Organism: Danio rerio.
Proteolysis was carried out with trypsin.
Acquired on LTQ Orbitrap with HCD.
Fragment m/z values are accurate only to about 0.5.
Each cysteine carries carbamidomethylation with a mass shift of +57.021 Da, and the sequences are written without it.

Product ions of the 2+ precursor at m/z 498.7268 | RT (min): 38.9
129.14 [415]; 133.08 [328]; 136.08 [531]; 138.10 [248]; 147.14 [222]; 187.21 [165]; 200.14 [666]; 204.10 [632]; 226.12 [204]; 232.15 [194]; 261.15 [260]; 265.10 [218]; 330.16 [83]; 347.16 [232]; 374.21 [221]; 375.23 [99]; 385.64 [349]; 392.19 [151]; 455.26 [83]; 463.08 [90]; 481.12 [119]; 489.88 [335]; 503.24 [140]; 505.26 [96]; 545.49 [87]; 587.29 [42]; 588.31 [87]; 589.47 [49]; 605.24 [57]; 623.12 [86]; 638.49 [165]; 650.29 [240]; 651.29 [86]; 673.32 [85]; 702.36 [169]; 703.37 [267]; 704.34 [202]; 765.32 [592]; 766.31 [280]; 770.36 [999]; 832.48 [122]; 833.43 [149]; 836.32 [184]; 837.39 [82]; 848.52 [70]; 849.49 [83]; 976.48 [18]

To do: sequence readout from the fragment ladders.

For precursor m/z 498.7268 and charge 2+: neutral mass 995.439 Da.

The y ions, taken from the C-terminus, build up from water plus a proton (19.018):
y1 147.14: +128.12 = K/Q
y2 261.15: +114.01 = N
y3 374.21: +113.06 = L/I
y4 503.24: +129.03 = E
y5 650.29: +147.05 = F
y6 765.32: +115.03 = D
y7 836.32: +71.00 = A
MH+ exceeds the last y ion by 160.13, corresponding to C(+57.02)

From a start of one proton (1.007), the b ions read from the N-terminal end:
b2 232.15: +231.14 = a gap consistent with A + C(+57.02)
b3 347.16: +115.01 = D
b5 623.12: +275.96 = a gap consistent with E + F, or E + M(+15.99), or L/I + Y
From the end of the b ladder to the whole peptide (MH+, less water): 355.32 = a gap (residues unknown)

CADFELNK is the matched peptide, and its calculated mass is 995.438 Da. These steps cannot tell L from I or K from Q.

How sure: very strong, 99%
Ions assigned:
129.14 y1-18
133.08 a1
147.14 y1
204.10 a2
232.15 b2
261.15 y2
347.16 b3
374.21 y3
489.88 precursor-18^2
503.24 y4
605.24 b5-18
623.12 b5
650.29 y5
651.29 y5 M+1
765.32 y6
766.31 y6 M+1
836.32 y7
837.39 y7 M+1